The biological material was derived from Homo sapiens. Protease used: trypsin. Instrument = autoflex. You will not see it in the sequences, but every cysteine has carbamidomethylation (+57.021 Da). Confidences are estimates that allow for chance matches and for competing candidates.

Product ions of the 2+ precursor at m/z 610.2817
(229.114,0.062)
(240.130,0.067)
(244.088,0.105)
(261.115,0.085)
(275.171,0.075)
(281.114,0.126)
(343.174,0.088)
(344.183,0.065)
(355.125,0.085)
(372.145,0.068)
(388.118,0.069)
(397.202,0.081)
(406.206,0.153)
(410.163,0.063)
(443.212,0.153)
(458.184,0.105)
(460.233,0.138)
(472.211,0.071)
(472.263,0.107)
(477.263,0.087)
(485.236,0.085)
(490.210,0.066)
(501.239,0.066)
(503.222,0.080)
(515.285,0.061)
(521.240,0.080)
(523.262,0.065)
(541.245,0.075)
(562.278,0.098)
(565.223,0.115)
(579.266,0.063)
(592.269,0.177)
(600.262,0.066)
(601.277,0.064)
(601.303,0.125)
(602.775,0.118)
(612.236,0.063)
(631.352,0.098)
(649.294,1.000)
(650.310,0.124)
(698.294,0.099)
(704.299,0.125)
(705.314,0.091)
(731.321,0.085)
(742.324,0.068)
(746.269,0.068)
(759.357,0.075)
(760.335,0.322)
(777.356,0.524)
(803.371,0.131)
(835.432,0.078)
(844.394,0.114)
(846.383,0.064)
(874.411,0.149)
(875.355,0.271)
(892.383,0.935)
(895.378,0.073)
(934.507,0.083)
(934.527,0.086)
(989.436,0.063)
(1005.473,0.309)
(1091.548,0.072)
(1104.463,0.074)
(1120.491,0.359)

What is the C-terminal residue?
Lysine [K].

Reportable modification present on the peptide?
The answer is no.

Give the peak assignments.
275.17: y2 | 406.21: y3 | 443.21: b4 | 503.22: y4-H2O | 521.24: y4 | 592.27: y5 | 601.28: p-H2O^2+ | 649.29: y6 | 759.36: y7-H2O | 760.34: y7-NH3 | 777.36: y7 | 875.36: y8-NH3 | 892.38: y8 | 1005.47: y9 | 1120.49: y10

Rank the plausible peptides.
VDIDQGADMQK
Estimated probability: 0.99
Close rivals: none

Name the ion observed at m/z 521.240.
mz=521.240; ion=y4; description=the last 4 residues (DMQK), charge 1+

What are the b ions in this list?
b4.

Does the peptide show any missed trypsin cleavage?
Missed sites: 0.

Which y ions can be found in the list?
y2, y3, y4, y5, y6, y7, y8, y9 and y10.